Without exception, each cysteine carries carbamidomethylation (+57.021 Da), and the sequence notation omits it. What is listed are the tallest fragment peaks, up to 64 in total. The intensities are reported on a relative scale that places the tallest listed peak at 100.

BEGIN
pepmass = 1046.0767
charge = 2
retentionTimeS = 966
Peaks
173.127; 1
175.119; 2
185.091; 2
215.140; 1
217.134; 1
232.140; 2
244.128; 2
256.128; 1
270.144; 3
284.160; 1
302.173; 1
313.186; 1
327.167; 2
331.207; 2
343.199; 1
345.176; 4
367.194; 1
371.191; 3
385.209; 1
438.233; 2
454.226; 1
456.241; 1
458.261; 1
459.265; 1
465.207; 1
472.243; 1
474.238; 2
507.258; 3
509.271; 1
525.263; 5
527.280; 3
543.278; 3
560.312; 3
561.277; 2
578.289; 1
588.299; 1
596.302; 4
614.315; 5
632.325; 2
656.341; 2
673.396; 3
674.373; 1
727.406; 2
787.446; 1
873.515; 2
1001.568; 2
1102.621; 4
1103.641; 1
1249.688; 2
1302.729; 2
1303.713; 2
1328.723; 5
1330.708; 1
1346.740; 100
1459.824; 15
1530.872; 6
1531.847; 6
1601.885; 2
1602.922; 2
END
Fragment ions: 175.119 -> y1, 232.140 -> y2, 331.207 -> y3, 459.265 -> y4, 560.312 -> y5, 673.396 -> y6, 873.515 -> y8, 1001.568 -> y9, 1102.621 -> y10, 1249.688 -> y11, 1346.740 -> y12, 1459.824 -> y13, 1530.872 -> y14, 1601.885 -> y15, 632.325 -> b7, 1531.847 -> b15, 1328.723 -> y12-H2O, 270.144 -> b3-H2O, 371.191 -> b4-H2O, 472.243 -> b5-H2O, 543.278 -> b6-H2O, 614.315 -> b7-H2O, 727.406 -> b8-H2O, 215.140 -> LT internal, 244.128 -> TAA internal, 284.160 -> SLT-H2O internal, 302.173 -> SLT internal, 343.199 -> LTQ internal, 345.176 -> TTAA internal
Assignment: SSLTTAALPFTQSILTQVGR
Estimated confidence: very high, 99%
Monoisotopic mass: 2090.1372 Da | Intensity explained: 77% | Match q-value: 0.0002 | Neutral mass: 2090.139 Da | Stretches of unproven order: S1-T5, S13-I14

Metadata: Sample conditions: material: cells. Proteins were cut into peptides with trypsin. Acquisition instrument: Orbitrap Fusion Lumos.